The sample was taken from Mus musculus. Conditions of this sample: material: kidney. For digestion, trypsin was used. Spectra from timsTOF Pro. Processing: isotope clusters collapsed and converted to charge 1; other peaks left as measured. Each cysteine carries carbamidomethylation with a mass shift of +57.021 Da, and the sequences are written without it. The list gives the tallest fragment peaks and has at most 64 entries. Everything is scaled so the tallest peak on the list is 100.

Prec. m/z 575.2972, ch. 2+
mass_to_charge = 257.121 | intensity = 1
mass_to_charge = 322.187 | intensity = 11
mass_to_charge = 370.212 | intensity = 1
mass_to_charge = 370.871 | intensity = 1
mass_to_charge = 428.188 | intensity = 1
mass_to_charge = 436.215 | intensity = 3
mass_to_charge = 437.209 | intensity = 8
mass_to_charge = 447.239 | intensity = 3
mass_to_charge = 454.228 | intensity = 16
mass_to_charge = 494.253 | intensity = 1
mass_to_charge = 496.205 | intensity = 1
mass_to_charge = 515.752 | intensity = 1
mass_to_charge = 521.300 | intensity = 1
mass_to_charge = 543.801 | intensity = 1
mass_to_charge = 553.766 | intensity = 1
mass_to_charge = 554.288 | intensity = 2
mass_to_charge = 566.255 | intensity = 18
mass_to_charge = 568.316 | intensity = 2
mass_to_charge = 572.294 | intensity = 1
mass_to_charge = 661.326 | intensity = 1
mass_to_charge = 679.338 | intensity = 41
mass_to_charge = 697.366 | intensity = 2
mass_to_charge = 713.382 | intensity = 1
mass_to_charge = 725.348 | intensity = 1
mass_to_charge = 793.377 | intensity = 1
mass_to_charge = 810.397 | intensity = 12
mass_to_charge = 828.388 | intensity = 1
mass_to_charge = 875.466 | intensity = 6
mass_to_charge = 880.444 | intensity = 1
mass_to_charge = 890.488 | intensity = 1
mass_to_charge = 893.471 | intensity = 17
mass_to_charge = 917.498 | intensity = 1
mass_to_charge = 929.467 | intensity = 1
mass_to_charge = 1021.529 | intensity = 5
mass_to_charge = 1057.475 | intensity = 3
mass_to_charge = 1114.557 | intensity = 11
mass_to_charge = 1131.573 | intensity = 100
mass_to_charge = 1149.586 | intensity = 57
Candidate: QQK[hydroxyisobutyryl]LEDFR
Match probability: 0.90
PTMs: hydroxyisobutyrylation on K3 | Chemical formula: C50H80N14O17 | Error: -2.4 ppm | Share of listed intensity explained: 58% | Observed mass: 1148.580 Da | Order not shown by the fragments: F7-R8
Fragment annotation: {"b2": 257.121, "y2": 322.187, "y3": 437.209, "y6++": 447.239, "b3-NH3": 454.228, "y4": 566.255, "internal K[hydroxyisobutyryl]LED": 572.294, "y5-H2O": 661.326, "y5": 679.338, "b5": 713.382, "b6-H2O": 810.397, "y6-H2O": 875.466, "y6": 893.471, "y7": 1021.529, "p": 1149.586}